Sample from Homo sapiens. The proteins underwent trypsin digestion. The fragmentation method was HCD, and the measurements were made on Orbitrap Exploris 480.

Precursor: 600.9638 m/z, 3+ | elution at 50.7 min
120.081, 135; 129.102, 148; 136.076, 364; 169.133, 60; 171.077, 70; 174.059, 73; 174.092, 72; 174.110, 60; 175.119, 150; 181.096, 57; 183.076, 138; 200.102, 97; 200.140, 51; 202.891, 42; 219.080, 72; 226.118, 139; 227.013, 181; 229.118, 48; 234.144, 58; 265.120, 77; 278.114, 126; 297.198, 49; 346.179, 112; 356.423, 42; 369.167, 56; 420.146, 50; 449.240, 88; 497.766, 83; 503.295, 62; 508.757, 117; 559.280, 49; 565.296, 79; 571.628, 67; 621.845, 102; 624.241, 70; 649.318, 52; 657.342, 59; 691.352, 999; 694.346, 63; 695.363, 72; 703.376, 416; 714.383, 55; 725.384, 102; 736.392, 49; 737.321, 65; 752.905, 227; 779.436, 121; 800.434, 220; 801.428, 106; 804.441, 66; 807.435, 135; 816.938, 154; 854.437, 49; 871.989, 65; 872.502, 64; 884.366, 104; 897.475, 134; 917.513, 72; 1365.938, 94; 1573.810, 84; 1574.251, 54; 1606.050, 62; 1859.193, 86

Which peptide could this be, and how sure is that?
YNVSC(cam)IM(ox)ILPQYQR (99%)

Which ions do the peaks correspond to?
y1 (175.119) | y5 (691.352) | y5^2+ (346.179) | y6 (804.441) | y7 (917.513) | b2 (278.114) | b5 (624.241) | b6 (737.321) | b7 (884.366) | y13-CH4SO (1573.810) | Y immonium (136.076)

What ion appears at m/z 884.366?
The signal at m/z 884.366 corresponds to b7, namely the first 7 residues (YNVSCIM), charge 1+.

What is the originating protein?
Histone acetyltransferase KAT6A (KAT6A, Q92794), residues 642 to 655.

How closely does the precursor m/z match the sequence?
Theory gives m/z 600.9639; the error is then -0.2 ppm.

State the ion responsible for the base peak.
That's y5 at m/z 691.352, in other words the last 5 residues (PQYQR), charge 1+.